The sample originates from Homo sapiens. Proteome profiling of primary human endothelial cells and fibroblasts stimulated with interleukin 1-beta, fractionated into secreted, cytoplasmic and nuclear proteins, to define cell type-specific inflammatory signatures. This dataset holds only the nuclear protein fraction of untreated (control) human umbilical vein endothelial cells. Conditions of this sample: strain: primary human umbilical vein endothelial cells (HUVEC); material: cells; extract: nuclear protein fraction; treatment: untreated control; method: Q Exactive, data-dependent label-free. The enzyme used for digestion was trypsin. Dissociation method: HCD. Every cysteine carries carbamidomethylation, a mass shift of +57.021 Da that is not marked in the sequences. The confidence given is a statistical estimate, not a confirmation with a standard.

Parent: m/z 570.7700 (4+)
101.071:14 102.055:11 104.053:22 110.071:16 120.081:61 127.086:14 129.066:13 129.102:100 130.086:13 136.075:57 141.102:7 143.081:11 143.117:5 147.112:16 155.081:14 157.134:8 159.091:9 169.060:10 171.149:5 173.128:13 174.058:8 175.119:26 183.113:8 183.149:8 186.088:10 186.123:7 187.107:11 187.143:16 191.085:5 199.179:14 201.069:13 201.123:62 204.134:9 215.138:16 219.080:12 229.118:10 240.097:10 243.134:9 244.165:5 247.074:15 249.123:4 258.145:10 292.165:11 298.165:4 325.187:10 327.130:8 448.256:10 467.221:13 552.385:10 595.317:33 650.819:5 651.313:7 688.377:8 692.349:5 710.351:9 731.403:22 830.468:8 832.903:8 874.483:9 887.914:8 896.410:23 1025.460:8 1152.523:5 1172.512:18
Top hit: MDIEQSLYKFEGEDYREK 90%
Modified residues: none | Calculated mass: 2279.0416 Da | Matched intensity: 47%
Matched peaks: 147.11: y1, 595.32: y4, 298.17: y4++, 710.35: y5, 896.41: y7, 1025.46: y8, 1172.51: y9, 650.82: y10++, 247.07: b2, 129.10: y1-H2O, 130.09: y1-NH3, 258.15: y2-H2O, 692.35: y5-H2O, 887.91: y14-NH3++, 219.08: a2, 101.07: immonium Q, 102.06: immonium E, 104.05: immonium M, 120.08: immonium F, 136.08: immonium Y